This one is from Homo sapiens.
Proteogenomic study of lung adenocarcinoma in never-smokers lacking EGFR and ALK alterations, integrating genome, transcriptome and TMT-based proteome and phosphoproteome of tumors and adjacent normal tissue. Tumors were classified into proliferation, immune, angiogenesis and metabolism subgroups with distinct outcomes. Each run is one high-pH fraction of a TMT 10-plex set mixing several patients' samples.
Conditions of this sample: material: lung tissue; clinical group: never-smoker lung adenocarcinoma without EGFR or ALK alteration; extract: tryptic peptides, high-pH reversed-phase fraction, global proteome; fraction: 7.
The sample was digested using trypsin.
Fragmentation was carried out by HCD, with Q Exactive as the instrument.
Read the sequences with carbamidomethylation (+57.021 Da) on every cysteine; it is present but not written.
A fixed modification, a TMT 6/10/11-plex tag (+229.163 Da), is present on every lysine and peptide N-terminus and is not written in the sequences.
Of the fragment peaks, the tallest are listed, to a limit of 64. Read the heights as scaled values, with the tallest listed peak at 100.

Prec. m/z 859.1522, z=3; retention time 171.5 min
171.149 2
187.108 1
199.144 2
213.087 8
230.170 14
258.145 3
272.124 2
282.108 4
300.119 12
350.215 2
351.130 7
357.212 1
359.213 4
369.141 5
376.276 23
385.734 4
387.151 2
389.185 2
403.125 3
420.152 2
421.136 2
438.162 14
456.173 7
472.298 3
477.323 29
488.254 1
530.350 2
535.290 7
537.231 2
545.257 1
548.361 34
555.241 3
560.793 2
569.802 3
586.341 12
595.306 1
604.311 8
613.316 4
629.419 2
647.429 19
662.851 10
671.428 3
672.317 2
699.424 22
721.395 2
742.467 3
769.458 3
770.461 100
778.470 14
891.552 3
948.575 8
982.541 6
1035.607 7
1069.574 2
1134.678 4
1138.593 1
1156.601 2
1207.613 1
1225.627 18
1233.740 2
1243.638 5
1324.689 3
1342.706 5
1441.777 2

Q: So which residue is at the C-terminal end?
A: Lysine [K].

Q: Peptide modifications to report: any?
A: No, none.

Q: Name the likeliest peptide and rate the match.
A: EINLAPDSSSVVVSGLMVATK
P(correct): 99%

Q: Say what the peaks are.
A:
internal VV-CO 171.149
internal SV 187.108
internal VV 199.144
internal PD 213.087
intact tag 230.170
internal SGL 258.145
internal PDS-H2O 282.108
internal PDS 300.119
internal VSGL 357.212
b1+ 359.213
y1+ 376.276
internal PDSS 387.151
internal SGLM 389.185
b2+ 472.298
y2+ 477.323
y3-H2O+ 530.350
y3+ 548.361
b3+ 586.341
y4-H2O+ 629.419
y4+ 647.429
a4+ 671.428
b4+ 699.424
a5+ 742.467
b5+ 770.461
y5+ 778.470
y6+ 891.552
y7+ 948.575
b7+ 982.541
y8+ 1035.607
b8+ 1069.574
y9+ 1134.678
b9-H2O+ 1138.593
b9+ 1156.601
b10-H2O+ 1225.627
y10+ 1233.740
b10+ 1243.638
b11-H2O+ 1324.689
b11+ 1342.706
b12+ 1441.777

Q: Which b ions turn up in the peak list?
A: b1, b2, b3, b4, b5, b7, b8, b9, b10, b11 and b12.